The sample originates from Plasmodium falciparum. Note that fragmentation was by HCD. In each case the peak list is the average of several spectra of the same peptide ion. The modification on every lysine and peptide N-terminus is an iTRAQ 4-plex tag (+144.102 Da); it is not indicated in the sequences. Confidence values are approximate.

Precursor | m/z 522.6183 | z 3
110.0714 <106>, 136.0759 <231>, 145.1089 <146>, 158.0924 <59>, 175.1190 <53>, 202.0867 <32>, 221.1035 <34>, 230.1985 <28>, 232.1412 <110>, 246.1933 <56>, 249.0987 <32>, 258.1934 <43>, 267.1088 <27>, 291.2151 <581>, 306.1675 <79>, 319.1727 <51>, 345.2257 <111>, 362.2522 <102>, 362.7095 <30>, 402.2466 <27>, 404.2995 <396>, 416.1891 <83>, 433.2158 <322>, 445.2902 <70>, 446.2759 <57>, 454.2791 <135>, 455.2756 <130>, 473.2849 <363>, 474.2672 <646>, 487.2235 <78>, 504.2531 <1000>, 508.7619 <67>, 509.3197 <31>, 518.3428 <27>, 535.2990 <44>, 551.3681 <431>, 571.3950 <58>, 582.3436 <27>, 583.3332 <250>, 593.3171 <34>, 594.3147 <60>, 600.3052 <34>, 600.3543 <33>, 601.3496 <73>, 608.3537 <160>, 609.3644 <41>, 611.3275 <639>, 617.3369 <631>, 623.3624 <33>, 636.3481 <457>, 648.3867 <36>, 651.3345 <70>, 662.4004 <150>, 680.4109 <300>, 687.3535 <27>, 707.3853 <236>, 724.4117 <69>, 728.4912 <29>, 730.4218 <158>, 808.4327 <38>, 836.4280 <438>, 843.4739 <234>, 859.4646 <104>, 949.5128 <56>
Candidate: ISQYAELLANSGR
Estimated probability: 99%
Modifications: only the fixed ones
Theoretical neutral mass: 1564.8331 Da
Share of listed intensity explained: 51%
Bond coverage: 12 of 12
Interpreted peaks: 504.25 y5, 617.34 y6, 636.35 b4, 836.43 b6, 473.28 b3, 433.22 y4, 707.39 b5, 136.08 immonium Y, 608.35 a4, 730.42 y7, 145.11 intact tag, 455.28 b3-H2O, 345.23 b2, 232.14 y2, 859.46 y8, 416.19 y4-NH3, 487.22 y5-NH3, 445.29 a3, 158.09 y1-NH3, 949.51 b7, 175.12 y1, 319.17 y3, 258.19 b1, 609.36 a4 13C, 808.43 a6, 600.31 y6-NH3, 202.09 NS internal, 230.20 a1